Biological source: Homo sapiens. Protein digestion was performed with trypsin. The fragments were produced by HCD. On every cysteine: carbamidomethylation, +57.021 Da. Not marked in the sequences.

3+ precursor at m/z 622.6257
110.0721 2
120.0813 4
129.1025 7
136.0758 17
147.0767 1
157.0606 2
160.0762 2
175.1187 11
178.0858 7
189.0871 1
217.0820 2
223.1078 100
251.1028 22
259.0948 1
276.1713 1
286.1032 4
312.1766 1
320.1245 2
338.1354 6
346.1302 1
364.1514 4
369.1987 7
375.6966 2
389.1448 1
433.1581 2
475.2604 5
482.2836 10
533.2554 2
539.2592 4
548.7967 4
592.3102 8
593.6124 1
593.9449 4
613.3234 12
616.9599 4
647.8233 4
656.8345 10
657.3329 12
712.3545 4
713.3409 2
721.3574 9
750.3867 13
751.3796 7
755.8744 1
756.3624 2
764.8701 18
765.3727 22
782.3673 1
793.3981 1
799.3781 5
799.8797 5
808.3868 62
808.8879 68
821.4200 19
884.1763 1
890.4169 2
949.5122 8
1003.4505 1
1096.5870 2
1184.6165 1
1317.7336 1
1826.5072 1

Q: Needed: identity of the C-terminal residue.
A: Arginine [R].

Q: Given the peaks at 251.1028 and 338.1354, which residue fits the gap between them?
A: gap=87.0326; residue=serine (S); residue mass=87.0320

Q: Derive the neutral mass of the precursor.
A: The value is 1864.855 Da, the product of (m/z − 1.00728) and 3.

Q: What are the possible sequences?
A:
1) SYSSEESFKAHMLGHR (prob. 0.99)

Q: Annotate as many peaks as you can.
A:
mz,ion
110.0721,imm. H
120.0813,imm. F
136.0758,imm. Y
175.1187,y1
189.0871,internal SE-CO
217.0820,internal SE
223.1078,a2
251.1028,b2
259.0948,internal EE
276.1713,internal FK
312.1766,y2
320.1245,b3-H2O
338.1354,b3
364.1514,internal ESF
369.1987,y3
375.6966,y6++
433.1581,internal SSEE
475.2604,y8++
482.2836,y4
539.2592,y14+++
548.7967,y9++
592.3102,y10++
593.6124,y15+++
613.3234,y5
647.8233,y11-H2O++
656.8345,y11++
657.3329,y11++ M+1
712.3545,y12-H2O++
721.3574,y12++
750.3867,y6
755.8744,y13-H2O++
756.3624,y13-NH3++
764.8701,y13++
765.3727,y13++ M+1
799.3781,y14-H2O++
799.8797,y14-NH3++
808.3868,y14++
808.8879,y14++ M+1
821.4200,y7
949.5122,y8
1096.5870,y9